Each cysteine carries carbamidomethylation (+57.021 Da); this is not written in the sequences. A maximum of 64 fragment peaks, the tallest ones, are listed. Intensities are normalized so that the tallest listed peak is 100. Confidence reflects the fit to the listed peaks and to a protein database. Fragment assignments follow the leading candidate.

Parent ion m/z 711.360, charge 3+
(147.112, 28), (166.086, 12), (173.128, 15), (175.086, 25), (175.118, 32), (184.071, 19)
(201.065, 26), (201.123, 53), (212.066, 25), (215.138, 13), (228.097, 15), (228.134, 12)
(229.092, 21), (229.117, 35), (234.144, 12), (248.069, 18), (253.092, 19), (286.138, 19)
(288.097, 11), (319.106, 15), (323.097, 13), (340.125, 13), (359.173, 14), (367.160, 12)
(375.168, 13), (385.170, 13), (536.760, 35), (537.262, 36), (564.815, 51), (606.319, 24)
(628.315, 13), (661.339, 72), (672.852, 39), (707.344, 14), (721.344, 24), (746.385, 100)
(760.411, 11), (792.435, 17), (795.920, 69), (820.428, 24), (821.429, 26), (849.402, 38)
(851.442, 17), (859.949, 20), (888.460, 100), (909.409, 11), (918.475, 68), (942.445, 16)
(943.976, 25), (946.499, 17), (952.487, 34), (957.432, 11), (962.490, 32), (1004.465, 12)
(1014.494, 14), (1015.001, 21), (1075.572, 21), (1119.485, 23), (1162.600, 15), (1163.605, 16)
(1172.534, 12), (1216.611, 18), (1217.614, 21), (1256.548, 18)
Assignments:
- 175.118: y1 +R
- 564.815: y9^2+
- 672.852: y11^2+ +SE
- 746.385: y12^2+ +F
- 795.920: y13^2+ +V
- 859.949: y14^2+ +Q
- 888.460: y15^2+ +G
- 952.487: y16^2+ +Q
- 229.092: b2 +NN
- 851.442: y14-NH3^2+
- 943.976: y16-NH3^2+
- 212.066: b2-NH3
- 340.125: b3-NH3
Potential peptides:
- NNQGQVFSEPFQQLPSRR: fairly high
Theoretical neutral mass: 2131.0559 Da
Explained intensity: 33%
Bond coverage: 8 of 17
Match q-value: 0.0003
Residues whose order the peaks leave open: S8-E9, P10-R17

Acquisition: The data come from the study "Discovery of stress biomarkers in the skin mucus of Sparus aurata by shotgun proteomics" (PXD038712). Sample source (organism): Sparus aurata. Skin mucus diluted, solubilised with DTT/EDTA buffer, cleaned up with a 2D clean-up kit, SP3 preparation, trypsin/LysC digestion; nanoLC C18 (50 cm) on Q Exactive, positive DDA top-10 HCD. Proteins were cut into peptides with trypsin. Run on Q Exactive.